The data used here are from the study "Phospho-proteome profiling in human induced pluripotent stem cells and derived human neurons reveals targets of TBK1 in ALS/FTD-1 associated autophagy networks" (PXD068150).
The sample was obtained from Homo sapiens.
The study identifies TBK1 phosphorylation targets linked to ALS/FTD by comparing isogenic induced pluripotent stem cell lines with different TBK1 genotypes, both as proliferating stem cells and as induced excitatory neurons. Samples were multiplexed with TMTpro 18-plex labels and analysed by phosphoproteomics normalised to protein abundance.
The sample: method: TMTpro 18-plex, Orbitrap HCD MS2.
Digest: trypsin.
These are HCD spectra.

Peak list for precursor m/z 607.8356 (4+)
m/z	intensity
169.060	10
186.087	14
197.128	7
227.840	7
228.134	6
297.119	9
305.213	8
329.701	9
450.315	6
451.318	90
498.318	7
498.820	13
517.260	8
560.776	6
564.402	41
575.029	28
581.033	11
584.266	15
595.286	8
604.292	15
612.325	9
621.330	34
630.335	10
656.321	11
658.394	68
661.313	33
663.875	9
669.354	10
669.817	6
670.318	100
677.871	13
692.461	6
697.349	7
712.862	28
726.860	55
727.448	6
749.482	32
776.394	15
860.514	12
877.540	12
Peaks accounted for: 451.318 -> y1 | 564.402 -> y2 | 692.461 -> y3 | 749.482 -> y4 | 877.540 -> y5 | 670.318 -> b10^2 | 726.860 -> b11^2 | 776.394 -> b12^2 | 860.514 -> y5-NH3 | 658.394 -> b4-H3PO4 | 329.701 -> b4-H3PO4^2 | 517.260 -> b7-H2O^2 | 560.776 -> b8-H2O^2 | 604.292 -> b9-H2O^2 | 621.330 -> b10-H3PO4^2 | 661.313 -> b10-H2O^2 | 677.871 -> b11-H3PO4^2 | 186.087 -> int(QG) | 228.134 -> int(NI) | 584.266 -> int(PPTSSN) | 305.213 -> intact tag
Best candidate: (tmtpro)-ARGS(ph)PPTSSNIVQGQIK(tmtpro) (prob. 90%)
Mods: a TMTpro tag on the N-terminus, phosphorylation on S4 and a TMTpro tag on K17; Elemental formula: C89[13C]14H177N26[15N]4O34P; Theoretical neutral mass: 2427.3132 Da; Taxon: Homo sapiens; Residues whose order the peaks leave open: A1-N10